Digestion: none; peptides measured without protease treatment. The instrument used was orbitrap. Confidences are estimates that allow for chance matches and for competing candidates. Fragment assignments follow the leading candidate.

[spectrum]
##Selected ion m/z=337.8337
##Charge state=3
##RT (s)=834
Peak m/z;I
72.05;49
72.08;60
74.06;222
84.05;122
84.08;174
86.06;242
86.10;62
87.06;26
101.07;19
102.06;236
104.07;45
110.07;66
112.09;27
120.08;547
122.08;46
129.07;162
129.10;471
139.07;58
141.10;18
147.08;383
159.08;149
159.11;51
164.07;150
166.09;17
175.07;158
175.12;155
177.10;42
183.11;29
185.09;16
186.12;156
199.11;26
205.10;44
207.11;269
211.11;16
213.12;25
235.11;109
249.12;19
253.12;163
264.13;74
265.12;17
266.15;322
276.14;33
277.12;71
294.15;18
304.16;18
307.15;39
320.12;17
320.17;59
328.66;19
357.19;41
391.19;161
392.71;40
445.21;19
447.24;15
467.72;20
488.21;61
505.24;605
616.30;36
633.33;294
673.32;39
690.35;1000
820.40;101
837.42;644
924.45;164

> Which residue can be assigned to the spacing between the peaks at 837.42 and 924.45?
Spacing 87.03 -> serine (S), residue mass 87.03.

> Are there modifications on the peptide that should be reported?
No, none to report.

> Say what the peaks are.
175.12 y_1 | 304.16 y_2 | 391.19 y_3 | 505.24 y_4 | 633.33 y_5 | 690.35 y_6 | 837.42 y_7 | 924.45 y_8 | 175.07 b_2 | 488.21 y_4-NH3 | 616.30 y_5-NH3 | 673.32 y_6-NH3 | 820.40 y_7-NH3 | 147.08 a_2 | 177.10 int FG-CO | 186.12 int GK | 205.10 int FG | 207.11 int SF-CO | 235.11 int SF | 84.05 imm. E-H2O | 84.08 imm. K-NH3 | 87.06 imm. N | 102.06 imm. E | 112.09 imm. R-NH3 | 120.08 imm. F

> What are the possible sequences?
SSFGKNSER (prob. 0.99)